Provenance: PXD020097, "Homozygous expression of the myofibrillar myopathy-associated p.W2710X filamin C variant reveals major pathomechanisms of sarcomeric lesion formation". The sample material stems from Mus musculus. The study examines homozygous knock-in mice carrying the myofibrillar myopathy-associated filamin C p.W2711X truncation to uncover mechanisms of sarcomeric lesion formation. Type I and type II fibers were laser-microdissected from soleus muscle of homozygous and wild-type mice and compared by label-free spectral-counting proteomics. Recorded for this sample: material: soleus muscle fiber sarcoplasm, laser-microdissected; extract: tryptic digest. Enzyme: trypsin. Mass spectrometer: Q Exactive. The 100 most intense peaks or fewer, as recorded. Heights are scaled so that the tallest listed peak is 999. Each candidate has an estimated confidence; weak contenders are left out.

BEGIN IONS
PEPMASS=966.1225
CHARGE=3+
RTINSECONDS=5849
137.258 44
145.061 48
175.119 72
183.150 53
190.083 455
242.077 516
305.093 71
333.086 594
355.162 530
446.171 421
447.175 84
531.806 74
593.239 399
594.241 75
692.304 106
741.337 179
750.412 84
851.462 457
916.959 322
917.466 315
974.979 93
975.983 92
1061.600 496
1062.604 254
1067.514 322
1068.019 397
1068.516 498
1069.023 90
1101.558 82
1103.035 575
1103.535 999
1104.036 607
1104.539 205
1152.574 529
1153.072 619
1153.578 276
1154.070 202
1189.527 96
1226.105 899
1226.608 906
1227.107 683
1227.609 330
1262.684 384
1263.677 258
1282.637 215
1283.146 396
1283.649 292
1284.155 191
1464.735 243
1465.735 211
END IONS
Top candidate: [Carbamidomethyl]-DC[Carbamidomethyl]IFVAWDRPDSDGGSPITGYLIER
Probability correct: 80%
Runners-up: D[Carbamidomethyl]C[Carbamidomethyl]IFVAWDRPDSDGGSPITGYLIER (10%)
Too few site-determining ions to place the modification firmly.
Protein: Titin (Ttn, A2ASS6)
Residues: 20895-20919
Neutral mass: 2895.346 Da
Peak assignments for the leading candidate: 175.119 y(1) | 750.412 y(6) | 851.462 y(7) | 1061.600 y(9) | 1262.684 y(12) | 1464.735 y(14) | 916.959 y(17)++ | 1067.514 y(19)++ | 1103.035 y(20)++ | 1152.574 y(21)++ | 1226.105 y(22)++ | 1282.637 y(23)++ | 333.086 b(2) | 446.171 b(3) | 593.239 b(4) | 692.304 b(5) | 145.061 a(1) | 305.093 a(2) | 447.175 b(3) M+1 | 594.241 b(4) M+1 | 917.466 y(17)++ M+1 | 1062.604 y(9) M+1 | 1068.019 y(19)++ M+1 | 1068.516 y(19)++ M+2 | 1069.023 y(19)++ M+3 | 1103.535 y(20)++ M+1 | 1104.036 y(20)++ M+2 | 1104.539 y(20)++ M+3 | 1153.072 y(21)++ M+1 | 1153.578 y(21)++ M+2 | 1154.070 y(21)++ M+3 | 1226.608 y(22)++ M+1 | 1227.107 y(22)++ M+2 | 1227.609 y(22)++ M+3 | 1263.677 y(12) M+1 | 1283.146 y(23)++ M+1 | 1283.649 y(23)++ M+2 | 1284.155 y(23)++ M+3 | 1465.735 y(14) M+1